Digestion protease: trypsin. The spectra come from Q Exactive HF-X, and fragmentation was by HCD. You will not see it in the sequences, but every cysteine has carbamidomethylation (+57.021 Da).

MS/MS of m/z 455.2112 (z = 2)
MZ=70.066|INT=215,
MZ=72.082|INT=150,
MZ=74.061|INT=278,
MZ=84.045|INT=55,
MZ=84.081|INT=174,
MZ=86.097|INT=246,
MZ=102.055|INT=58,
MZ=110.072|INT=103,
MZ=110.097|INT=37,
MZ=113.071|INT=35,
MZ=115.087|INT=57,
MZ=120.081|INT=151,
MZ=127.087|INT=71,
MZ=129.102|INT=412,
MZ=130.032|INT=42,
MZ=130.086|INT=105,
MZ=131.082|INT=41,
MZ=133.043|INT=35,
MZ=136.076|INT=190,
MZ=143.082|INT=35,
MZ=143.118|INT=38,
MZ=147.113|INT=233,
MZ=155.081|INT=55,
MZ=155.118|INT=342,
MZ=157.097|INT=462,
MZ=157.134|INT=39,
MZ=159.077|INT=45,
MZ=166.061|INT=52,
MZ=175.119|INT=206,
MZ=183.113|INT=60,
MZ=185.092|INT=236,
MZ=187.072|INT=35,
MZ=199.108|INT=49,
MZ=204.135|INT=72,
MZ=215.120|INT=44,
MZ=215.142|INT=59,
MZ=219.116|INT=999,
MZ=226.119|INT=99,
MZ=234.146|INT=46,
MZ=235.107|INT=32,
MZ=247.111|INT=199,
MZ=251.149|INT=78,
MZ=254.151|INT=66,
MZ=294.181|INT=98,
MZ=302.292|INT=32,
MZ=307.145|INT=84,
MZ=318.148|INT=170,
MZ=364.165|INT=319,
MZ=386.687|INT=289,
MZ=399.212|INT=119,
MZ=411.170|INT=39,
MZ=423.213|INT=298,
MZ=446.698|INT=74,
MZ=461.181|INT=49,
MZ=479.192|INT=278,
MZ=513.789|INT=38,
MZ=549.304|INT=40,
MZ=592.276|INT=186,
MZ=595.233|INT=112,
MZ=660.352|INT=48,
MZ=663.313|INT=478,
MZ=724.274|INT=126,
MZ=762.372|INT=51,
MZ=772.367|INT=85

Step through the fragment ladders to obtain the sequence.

The precursor appears at m/z 455.2112 with charge 2+; its neutral mass is 908.408 Da.

In the y series, reading runs from the C-terminus and begins at water plus a proton (19.018):
y1 147.113: +128.095 = K
y2 307.145: +160.032 = C(+57.02)
y3 364.165: +57.020 = G
y4 479.192: +115.027 = D
y5 592.276: +113.084 = L/I
y6 663.313: +71.037 = A
Delta mass, final y ion to intact peptide (MH+): 246.10 = a gap (could be M(+15.99) + V, in either order)

b series, N-terminal residue first, counted from a proton (1.007):
b2 247.111: +246.104 = a gap (could be M(+15.99) + V, in either order)
b3 318.148: +71.037 = A

These singly charged ions give only part of the sequence: [gap 246.104]ALDGCK. Mass does not tell L from I, so L stands for either.

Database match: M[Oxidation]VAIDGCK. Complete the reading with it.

246.104 = M[Oxidation]V (calculated 246.104)
Total: 908.410 Da calculated, 908.408 Da from the precursor.

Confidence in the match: 0.99
Assignments:
72.082  Imm-V
84.081  Imm-K-NH3
86.097  Imm-L/I
129.102  y1-H2O+
130.086  y1-NH3+
133.043  Imm-C(cam)
147.113  y1+
183.113  b2-CH4SO+
219.116  a2+
247.111  b2+
254.151  b3-CH4SO+
307.145  y2+
318.148  b3+
364.165  y3+
423.213  prec-CH4SO++
446.698  prec-NH3++
461.181  y4-H2O+
479.192  y4+
592.276  y5+
663.313  y6+